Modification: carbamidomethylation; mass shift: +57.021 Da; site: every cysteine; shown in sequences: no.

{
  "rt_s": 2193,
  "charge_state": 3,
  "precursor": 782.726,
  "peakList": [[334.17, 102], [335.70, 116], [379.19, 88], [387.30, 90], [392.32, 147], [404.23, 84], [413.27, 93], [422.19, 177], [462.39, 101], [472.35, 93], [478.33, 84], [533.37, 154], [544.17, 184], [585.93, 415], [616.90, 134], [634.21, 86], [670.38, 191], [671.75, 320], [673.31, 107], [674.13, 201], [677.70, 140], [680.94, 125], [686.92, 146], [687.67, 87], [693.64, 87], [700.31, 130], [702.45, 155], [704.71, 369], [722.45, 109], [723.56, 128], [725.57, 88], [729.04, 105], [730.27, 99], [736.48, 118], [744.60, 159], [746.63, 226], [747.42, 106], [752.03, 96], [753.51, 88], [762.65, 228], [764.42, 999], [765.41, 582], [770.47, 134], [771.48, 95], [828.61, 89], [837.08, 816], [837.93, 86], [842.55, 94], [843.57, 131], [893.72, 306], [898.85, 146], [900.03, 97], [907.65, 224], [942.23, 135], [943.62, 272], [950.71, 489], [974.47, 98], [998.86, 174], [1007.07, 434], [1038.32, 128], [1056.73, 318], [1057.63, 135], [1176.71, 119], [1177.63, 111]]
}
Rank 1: SFVLNLGKDSDNLCLHFNPR [0.99]
Elemental formula: C103H160N30O31S; Calculated mass: 2345.1586 Da; Backbone bonds with an ion: 11 of 19; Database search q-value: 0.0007; Measured neutral mass: 2345.156 Da; Order not shown by the fragments: S1-V3, G7-K8, S10-D11, N12-L13, C14-L15, F17-N18, P19-R20
Matched peaks:
334.17	b3
533.37	y4
585.93	y9++
670.38	y5
671.75	y17+++
686.92	y11++
702.45	b13++
744.60	y12++
837.08	y14++
842.55	b8-NH3
893.72	y15++
907.65	b16++
943.62	y7
950.71	y16++
974.47	b9
1007.07	y17++
1038.32	b18++
1056.73	y8 or y18++
1176.71	b11
1177.63	b11 isotope

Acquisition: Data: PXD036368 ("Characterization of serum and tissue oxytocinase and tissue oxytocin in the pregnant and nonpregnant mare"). Derived from Equus caballus. Enzyme used for proteolysis: trypsin. Spectrometer: Orbitrap Fusion. Fragment m/z values are accurate only to about 0.5.